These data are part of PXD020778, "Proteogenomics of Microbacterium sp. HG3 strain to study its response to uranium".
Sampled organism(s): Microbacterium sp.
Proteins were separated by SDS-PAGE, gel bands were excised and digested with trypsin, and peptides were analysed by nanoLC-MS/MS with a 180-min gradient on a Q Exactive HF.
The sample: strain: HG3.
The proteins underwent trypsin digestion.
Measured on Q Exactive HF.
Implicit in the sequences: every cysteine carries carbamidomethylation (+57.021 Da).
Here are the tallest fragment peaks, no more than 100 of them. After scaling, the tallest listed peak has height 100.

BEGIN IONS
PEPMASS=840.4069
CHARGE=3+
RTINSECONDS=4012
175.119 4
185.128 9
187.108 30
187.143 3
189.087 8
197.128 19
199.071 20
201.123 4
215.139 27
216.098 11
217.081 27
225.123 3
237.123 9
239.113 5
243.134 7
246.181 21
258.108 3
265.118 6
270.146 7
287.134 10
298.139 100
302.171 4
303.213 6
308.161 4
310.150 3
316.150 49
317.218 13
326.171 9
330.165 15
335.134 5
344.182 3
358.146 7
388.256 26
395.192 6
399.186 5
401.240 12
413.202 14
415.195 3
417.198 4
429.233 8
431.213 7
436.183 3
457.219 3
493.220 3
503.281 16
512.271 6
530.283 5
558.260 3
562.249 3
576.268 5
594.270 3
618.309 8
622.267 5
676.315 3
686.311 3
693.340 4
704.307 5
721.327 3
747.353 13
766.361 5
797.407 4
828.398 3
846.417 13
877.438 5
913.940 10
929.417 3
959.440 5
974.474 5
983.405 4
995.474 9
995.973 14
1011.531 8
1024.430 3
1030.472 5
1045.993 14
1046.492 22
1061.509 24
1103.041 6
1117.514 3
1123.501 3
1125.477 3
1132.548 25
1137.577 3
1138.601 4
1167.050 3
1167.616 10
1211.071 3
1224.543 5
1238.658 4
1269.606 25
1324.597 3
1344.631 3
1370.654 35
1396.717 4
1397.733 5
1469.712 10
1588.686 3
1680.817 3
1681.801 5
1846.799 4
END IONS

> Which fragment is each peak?
y2 +VK 246.181 | y3 +A 317.218 | y4 +A 388.256 | y5 +D 503.281 | y6 +D 618.309 | y7 +E 747.353 | y8 +V 846.417 | y9 +Q 974.474 | y10 +S 1061.509 | y11 +A 1132.548 | y12 +H 1269.606 | y13 +T 1370.654 | y14 +V 1469.712 | y15++ +W 828.398 | y17++ +GN 913.940 | y18++ +Y 995.474 | y19++ +T 1045.993 | y21++ +EI 1167.050 | b2 +VS 187.108 | b3 +E 316.150 | b4 +I 429.233 | b5 +T 530.283 | b6 +Y 693.340 | y8-NH3++ 415.195 | y11-NH3++ 558.260 | b3-H2O 298.139 | b5-H2O 512.271 | a4 401.240 | internal IT-CO 187.143 | internal SE-CO 189.087 | internal IT-H2O 197.128 | internal SE-H2O 199.071 | internal VT 201.123 | internal IT 215.139 | internal SQ 216.098 | internal SE 217.081 | internal EI-H2O 225.123 | internal TY-CO 237.123 | internal TH 239.113 | internal EI 243.134 | internal DAA 258.108 | internal TY 265.118 | internal ASQ 287.134 | internal THA 310.150 | internal EIT-H2O 326.171 | internal SEI 330.165 | internal YGN 335.134 | internal EIT 344.182 | internal SEIT 431.213 | internal TYGN 436.183 | internal GNWV 457.219 | y18++ iso1 995.973 | y19++ iso1 1046.492

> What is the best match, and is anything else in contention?
VSEITYGNWVTHASQVEDDAAVK
Reliability: secure